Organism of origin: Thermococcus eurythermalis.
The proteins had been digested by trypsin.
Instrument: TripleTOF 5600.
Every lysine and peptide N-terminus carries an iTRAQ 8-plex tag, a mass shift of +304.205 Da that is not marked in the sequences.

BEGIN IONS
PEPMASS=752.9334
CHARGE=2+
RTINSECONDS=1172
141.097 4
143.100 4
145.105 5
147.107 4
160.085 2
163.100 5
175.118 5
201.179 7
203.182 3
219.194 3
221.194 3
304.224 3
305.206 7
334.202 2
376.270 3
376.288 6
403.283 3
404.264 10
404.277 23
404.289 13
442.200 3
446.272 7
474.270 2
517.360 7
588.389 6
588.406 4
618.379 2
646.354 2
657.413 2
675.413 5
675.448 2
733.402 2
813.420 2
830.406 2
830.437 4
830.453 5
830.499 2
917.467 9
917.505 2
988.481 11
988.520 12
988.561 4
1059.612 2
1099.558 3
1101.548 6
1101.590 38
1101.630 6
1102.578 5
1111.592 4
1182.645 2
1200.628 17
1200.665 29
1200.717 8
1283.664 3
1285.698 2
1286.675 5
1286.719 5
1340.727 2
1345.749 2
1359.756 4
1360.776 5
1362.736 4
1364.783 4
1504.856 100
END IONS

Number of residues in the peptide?
Residue count: 12.

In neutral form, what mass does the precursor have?
1503.852 Da, where the mass equals 2 times (m/z − 1.00728).

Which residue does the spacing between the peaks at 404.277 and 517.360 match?
With a residue mass of 113.084, leucine or isoleucine (L/I) matches the gap of 113.083.

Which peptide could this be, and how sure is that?
1) VIASPSAEGLTR (confidence 99%)

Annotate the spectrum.
175.12: y(1), 446.27: y(4), 646.35: y(6), 830.44: y(8), 917.47: y(9), 988.52: y(10), 1101.59: y(11), 404.28: b(1), 517.36: b(2), 588.41: b(3), 1059.61: b(8), 813.42: y(8)-NH3, 657.41: b(4)-H2O, 376.29: a(1), 1504.86: precursor